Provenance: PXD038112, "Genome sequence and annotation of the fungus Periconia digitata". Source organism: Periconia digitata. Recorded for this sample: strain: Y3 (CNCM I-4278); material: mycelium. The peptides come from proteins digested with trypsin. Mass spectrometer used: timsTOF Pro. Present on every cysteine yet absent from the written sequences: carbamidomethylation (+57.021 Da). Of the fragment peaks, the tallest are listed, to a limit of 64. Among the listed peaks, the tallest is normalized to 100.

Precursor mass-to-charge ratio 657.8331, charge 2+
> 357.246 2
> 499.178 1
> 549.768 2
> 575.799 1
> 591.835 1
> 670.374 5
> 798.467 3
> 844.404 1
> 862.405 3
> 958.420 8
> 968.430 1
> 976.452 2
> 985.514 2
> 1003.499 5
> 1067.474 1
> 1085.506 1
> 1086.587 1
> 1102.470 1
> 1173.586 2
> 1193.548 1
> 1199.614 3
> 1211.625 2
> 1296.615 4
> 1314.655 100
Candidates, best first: {"DNTWKPTDPIK": 0.90}
Modifications: none
Molecular formula: C59H91N15O19
Theoretical neutral mass: 1313.6616 Da
Protein: Mitochondrial import inner membrane translocase subunit TIM50 (PDIGIT_LOCUS7857, A0A9W4XK09)
Location: 45-55
Taxon: Periconia digitata
Residues whose order the peaks leave open: D1-W4, P6-D8, P9-K11
Identified fragments:
958.420: b8
670.374: y6
798.467: y7
357.246: y3